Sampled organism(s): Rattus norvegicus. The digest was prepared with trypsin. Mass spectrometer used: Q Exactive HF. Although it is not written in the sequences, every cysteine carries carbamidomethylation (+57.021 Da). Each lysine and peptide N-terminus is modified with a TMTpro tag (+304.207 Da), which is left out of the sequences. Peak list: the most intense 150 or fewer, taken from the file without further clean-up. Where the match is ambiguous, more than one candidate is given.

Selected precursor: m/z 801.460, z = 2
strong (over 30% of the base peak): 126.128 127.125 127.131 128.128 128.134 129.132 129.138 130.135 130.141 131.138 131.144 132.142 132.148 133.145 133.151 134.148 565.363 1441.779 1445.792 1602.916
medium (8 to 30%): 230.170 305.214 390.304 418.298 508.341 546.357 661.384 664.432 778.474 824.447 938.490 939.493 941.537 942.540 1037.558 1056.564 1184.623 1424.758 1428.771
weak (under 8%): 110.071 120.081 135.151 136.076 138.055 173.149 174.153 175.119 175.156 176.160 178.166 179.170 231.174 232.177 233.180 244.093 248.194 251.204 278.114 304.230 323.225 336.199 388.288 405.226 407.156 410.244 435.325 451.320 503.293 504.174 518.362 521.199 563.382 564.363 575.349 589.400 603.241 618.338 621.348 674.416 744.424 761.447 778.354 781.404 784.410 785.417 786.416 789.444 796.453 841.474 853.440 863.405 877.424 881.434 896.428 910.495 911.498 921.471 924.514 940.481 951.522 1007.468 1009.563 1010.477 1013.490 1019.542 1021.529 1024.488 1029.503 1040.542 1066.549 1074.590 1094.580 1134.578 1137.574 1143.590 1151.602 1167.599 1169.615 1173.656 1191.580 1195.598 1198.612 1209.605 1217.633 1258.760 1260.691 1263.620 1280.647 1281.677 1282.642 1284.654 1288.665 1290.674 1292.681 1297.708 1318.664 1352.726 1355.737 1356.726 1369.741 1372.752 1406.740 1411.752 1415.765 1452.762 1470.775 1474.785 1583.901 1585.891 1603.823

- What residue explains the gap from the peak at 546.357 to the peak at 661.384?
  With a residue mass of 115.027, aspartate (D) matches the gap of 115.027.

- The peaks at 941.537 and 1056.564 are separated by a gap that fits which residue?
  Peak-to-peak difference 115.027; matches aspartate (D), residue mass 115.027.

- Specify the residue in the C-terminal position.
  Lysine (K).

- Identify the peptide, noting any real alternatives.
  LQDYNVGGK (99%)

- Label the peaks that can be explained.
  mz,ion
126.128,reporter
127.125,reporter
127.131,reporter
128.128,reporter
128.134,reporter
129.132,reporter
129.138,reporter
130.135,reporter
130.141,reporter
131.138,reporter
131.144,reporter
132.142,reporter
132.148,reporter
133.145,reporter
133.151,reporter
134.148,reporter
135.151,reporter
136.076,immonium Y
305.214,whole tag
390.304,a1
407.156,int. QDY
418.298,b1
451.320,y1
508.341,y2
518.362,a2
521.199,int. QDYN
546.357,b2
565.363,y3
661.384,b3
664.432,y4
761.447,y5-NH3
778.474,y5
796.453,a4
824.447,b4
910.495,a5
921.471,b5-NH3
924.514,y6-NH3
938.490,b5
939.493,b5 isotope
941.537,y6
1009.563,a6
1019.542,b6-H2O
1037.558,b6
1056.564,y7
1094.580,b7
1134.578,b8-NH3
1151.602,b8
1167.599,y8-NH3
1184.623,y8